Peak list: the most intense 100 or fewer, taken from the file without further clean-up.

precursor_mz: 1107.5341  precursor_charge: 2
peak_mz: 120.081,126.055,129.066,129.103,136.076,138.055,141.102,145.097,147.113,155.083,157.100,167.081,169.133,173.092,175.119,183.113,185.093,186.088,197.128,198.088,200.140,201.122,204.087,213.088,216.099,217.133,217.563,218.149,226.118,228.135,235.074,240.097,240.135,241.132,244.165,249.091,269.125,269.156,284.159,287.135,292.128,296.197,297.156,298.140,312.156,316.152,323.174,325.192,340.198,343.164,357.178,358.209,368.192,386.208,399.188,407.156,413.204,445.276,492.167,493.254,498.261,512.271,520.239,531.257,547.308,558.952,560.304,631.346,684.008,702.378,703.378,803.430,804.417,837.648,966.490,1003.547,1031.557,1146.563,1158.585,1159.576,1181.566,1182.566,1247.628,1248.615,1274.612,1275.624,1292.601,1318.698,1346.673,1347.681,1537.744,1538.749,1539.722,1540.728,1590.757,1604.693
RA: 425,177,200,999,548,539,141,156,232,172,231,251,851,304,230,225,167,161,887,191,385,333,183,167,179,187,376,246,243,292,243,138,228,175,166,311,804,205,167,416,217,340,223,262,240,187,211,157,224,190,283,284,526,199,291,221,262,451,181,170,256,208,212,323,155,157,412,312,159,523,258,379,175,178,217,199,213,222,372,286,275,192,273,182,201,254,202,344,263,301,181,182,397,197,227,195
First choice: AGGTVYQDLQSQYTAADNLAK 0.99
Precursor error: -2.9 ppm; Bonds covered: 14 of 20; Protein: Cell wall mannoprotein 1 (Aud_002243, A0A8E0R285); Location: 119-139; Peptide ends: one end was not made by the enzyme
Peak identities: y1-H2O (129.103); b4-H2O (269.125); immonium Y (136.076); b5-H2O (368.192); y7 (702.378); y4 (445.276); b4 (287.135); y5 (560.304); y2-H2O (200.140); y8 (803.430); y2-NH3 (201.122); b6-H2O (531.257); y6 (631.346); a5 (358.209); int QDL (357.178); y11 (1181.566); y7 13C (703.378); y2 (218.149); y1 (147.113); int YQD (407.156); y9 (966.490); int YQDL (520.239); y12-NH3 (1292.601); b2 (129.066); b5 (386.208); y11 13C (1182.566); int GGT-H2O (198.088); int DNL (343.164); y14 13C (1538.749); y14 (1537.744); int GGT (216.099); b3 (186.088)

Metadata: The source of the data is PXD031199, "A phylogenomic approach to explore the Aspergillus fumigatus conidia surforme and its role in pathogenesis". Sample conditions: material: conidial surface peptides (trypsin shaving); medium: potato dextrose agar. Enzymatic digestion was performed using trypsin. MS/MS acquired on Q Exactive HF.